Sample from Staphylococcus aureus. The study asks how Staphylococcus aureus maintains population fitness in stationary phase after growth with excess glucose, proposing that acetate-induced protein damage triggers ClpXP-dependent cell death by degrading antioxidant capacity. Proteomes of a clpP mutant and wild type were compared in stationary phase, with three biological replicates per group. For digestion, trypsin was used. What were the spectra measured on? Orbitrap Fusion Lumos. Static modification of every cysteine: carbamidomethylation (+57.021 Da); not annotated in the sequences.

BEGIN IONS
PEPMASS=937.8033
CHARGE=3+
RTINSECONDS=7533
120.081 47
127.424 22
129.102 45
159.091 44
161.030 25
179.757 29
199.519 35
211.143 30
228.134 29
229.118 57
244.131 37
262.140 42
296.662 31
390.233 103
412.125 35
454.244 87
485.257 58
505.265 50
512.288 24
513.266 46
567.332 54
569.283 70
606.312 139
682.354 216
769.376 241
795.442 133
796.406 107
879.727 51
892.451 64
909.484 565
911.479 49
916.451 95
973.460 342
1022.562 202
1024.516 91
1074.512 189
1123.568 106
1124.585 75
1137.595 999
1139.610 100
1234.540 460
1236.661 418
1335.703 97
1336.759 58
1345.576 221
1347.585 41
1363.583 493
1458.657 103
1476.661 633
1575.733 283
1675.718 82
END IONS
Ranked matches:
- (+42.01)-LPWKDLNIDVVLECTGFYTDKDK - favoured, 70%
Neutral mass: 2810.388 Da
Interpreted peaks: 120.081 is F immonium, 129.102 is y(1)-H2O+, 159.091 is W immonium, 228.134 is LN internal, 229.118 is DL internal, 244.131 is y(2)-H2O+, 262.140 is y(2)+, 390.233 is y(3)+, 505.265 is y(4)+, 567.332 is b(4)+, 606.312 is y(5)+, 682.354 is b(5)+, 769.376 is y(6)+, 795.442 is b(6)+, 892.451 is b(7)-NH3+, 909.484 is b(7)+, 916.451 is y(7)+, 973.460 is y(8)+, 1022.562 is b(8)+, 1074.512 is y(9)+, 1137.595 is b(9)+, 1234.540 is y(10)+, 1236.661 is b(10)+, 1345.576 is y(11)-H2O+, 1363.583 is y(11)+, 1458.657 is y(12)-H2O+, 1476.661 is y(12)+, 1575.733 is y(13)+